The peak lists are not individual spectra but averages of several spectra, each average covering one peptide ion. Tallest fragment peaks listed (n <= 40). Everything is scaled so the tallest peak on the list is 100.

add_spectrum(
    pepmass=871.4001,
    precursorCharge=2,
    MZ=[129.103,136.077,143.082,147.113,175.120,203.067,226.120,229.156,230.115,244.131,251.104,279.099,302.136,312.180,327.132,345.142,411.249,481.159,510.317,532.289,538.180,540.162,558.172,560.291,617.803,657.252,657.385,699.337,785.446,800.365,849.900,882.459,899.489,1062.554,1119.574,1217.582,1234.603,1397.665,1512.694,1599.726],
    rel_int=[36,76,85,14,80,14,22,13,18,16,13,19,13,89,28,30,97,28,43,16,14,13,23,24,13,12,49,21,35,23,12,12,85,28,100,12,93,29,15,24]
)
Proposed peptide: [Carbamyl]-VSDYDGYNQFVVHR (prob. 0.99)
Chemical formula: C77H108N22O25
Share of listed intensity explained: 85%
From protein: Tol-Pal system protein TolB (tolB, P0A855)
Organism: Escherichia coli
Peak labels: imm. Y 136.077 | b1 143.082 | y1 175.120 | int SD 203.067 | b2 230.115 | int DY-CO 251.104 | int DY 279.099 | y2 312.180 | b3-H2O 327.132 | b3 345.142 | y3 411.249 | int SDYD 481.159 | y4 510.317 | y9++ 560.291 | y10++ 617.803 | y5 657.385 | y11++ 699.337 | y6 785.446 | y13++ 800.365 | y7-NH3 882.459 | y7 899.489 | y8 1062.554 | y9 1119.574 | y10-NH3 1217.582 | y10 1234.603 | y11 1397.665 | y12 1512.694 | y13 1599.726

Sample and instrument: Source species: Escherichia coli. Fragmented by HCD.